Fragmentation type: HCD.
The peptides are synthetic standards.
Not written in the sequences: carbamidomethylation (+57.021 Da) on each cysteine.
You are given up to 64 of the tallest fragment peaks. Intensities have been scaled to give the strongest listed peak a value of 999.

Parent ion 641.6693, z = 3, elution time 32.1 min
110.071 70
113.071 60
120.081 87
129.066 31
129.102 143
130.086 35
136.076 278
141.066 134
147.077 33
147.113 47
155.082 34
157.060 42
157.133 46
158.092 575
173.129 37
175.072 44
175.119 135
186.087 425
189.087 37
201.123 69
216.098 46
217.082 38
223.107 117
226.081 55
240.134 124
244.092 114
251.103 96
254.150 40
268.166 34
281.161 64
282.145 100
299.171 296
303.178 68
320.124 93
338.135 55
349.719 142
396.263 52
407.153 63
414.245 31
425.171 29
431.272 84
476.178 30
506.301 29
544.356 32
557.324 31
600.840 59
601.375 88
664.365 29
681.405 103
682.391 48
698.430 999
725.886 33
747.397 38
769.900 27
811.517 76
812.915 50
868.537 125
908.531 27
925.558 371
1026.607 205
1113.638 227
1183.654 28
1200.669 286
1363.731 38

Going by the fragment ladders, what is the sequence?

The uncharged mass of the precursor at m/z 641.6693 (3+) is 1921.986 Da.

y-ion series, C-terminus onward, starting at 19.018 (water plus a proton):
y1 175.119: +156.101 = R
y2 303.178: +128.059 = Q
y3 431.272: +128.094 = K
y4 544.356: +113.084 = L/I
y5 601.375: +57.019 = G
y6 698.430: +97.055 = P
y7 811.517: +113.087 = L/I
y8 868.537: +57.020 = G
y9 925.558: +57.021 = G
y10 1026.607: +101.049 = T
y11 1113.638: +87.031 = S
y12 1200.669: +87.031 = S
y13 1363.731: +163.062 = Y
Last y -> MH+ (whole peptide): 559.26 = an unresolved gap

b series, read from the N-terminus, starting from a proton (1.007):
b2 186.087: +185.080 = possibly A + N, or G + Q (order not shown)
b3 299.171: +113.084 = L/I

b 299.171 plus y 1363.731 differs from the neutral mass plus two protons by 261.10 = possibly F + N (order not shown)

Combined: <185.080>L<261.10>YSSTGGLPGLKQR. These steps give only the mass of each gap. Mass does not tell L from I, so L stands for either.

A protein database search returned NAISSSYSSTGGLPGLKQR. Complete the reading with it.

NA weighs 185.080, for the gap of 185.080.
SSS weighs 261.096, for the gap of 261.10.
The whole peptide comes to 1921.986 Da, against 1921.986 measured.

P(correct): 0.99
Labelled peaks:
y1 +R 175.119
y2 +Q 303.178
y3 +K 431.272
y4 +L 544.356
y5 +G 601.375
y6 +P 698.430
y6++ 349.719
y7 +L 811.517
y8 +G 868.537
y9 +G 925.558
y10 +T 1026.607
y11 +S 1113.638
y11++ 557.324
y12 +S 1200.669
y12++ 600.840
y13 +Y 1363.731
y14++ +S 725.886
y16++ +SS 812.915
b2 +NA 186.087
b3 +I 299.171
y3-NH3 414.245
y6-NH3 681.405
y9-NH3 908.531
b3-H2O 281.161
b3-NH3 282.145
a2 158.092
int SS-CO 147.077
int PG 155.082
int SS-H2O 157.060
int IS-CO 173.129
int SS 175.072
int ST 189.087
int IS 201.123
int TGG 216.098
int SY-CO 223.107
int SY 251.103
int GLP 268.166
int SSY-H2O 320.124
int SSY 338.135
int PGLK 396.263
Imm-Y 136.076